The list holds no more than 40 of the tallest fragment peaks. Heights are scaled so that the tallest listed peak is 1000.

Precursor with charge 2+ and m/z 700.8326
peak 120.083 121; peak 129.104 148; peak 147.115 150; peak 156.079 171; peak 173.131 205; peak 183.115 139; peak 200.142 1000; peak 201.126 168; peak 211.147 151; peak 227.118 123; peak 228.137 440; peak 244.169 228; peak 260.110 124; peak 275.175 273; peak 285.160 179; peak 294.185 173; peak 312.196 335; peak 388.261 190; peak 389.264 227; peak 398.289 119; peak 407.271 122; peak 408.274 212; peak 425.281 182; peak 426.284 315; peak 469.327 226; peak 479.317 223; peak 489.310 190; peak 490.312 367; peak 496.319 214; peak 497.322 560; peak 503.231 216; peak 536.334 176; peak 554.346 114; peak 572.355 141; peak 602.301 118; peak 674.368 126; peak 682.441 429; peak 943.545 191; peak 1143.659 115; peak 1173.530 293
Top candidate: NLGADEAQVFEAH
ID confidence: 0.99
Chemical formula: C60H89N17O22 | Theoretical neutral mass: 1399.6368 Da | Precursor error: +9.9 ppm | Matched intensity: 29% | Bond coverage: 6 of 12 | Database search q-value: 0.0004 | Cleavage: one end was not made by the enzyme | Residues whose order the peaks leave open: N1-L2, A4-Q8, F10-E11
What each peak is: {"immonium F": 120.083, "y1": 156.079, "a2": 200.142, "y2": 227.118, "b2": 228.137, "b3": 285.160, "y4": 503.231, "y5": 602.301, "y11": 1173.530}

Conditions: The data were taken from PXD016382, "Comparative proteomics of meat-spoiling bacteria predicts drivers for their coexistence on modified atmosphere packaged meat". Digestion: trypsin. The mass spectrometer used was Q Exactive HF-X, with HCD as the fragmentation method.